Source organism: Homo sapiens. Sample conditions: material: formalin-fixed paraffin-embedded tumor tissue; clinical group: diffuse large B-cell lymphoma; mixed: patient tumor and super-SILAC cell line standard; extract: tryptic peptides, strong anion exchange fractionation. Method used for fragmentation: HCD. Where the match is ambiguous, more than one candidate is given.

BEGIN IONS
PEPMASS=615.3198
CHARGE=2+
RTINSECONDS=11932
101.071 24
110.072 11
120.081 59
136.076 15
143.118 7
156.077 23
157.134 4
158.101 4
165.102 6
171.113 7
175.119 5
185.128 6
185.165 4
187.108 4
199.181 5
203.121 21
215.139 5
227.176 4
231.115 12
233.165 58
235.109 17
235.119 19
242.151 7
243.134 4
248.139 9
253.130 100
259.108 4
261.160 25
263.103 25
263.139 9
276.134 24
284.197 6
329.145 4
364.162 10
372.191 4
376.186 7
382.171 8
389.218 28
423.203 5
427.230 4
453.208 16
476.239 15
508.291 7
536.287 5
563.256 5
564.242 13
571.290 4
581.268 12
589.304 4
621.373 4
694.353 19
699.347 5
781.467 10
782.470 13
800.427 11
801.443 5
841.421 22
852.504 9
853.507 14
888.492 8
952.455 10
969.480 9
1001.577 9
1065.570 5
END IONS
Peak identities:
mz,ion
156.077,y1+ +H
253.130,y2+ +P
382.171,y3+ +E
453.208,y4+ +A
581.268,y5+ +Q
694.353,y6+ +L
841.421,y7+ +F
969.480,y8+ +Q
261.160,b2+ +LF
389.218,b3+ +Q
536.287,b4+ +F
235.119,y2-H2O+
364.162,y3-H2O+
563.256,y5-H2O+
564.242,y5-NH3+
952.455,y8-NH3+
476.239,y8-H2O++
372.191,b3-NH3+
233.165,a2+
508.291,a4+
242.151,internal LQ
248.139,internal FQ-CO
276.134,internal FQ
329.145,internal QAE
423.203,internal FQF
101.071,immonium Q
110.072,immonium H
120.081,immonium F
Potential peptides: {"LFQFLQAEPH": "99%"}
Mods: none; Chemical formula: C59H84N14O15; Calculated mass: 1228.6241 Da; Explained intensity: 66%; Protein match: Enhancer of mRNA-decapping protein 4 (EDC4, Q6P2E9); Residues: 1369-1378; Taxon: Homo sapiens; Measured neutral mass: 1228.625 Da; Order taken from the database: L1-F2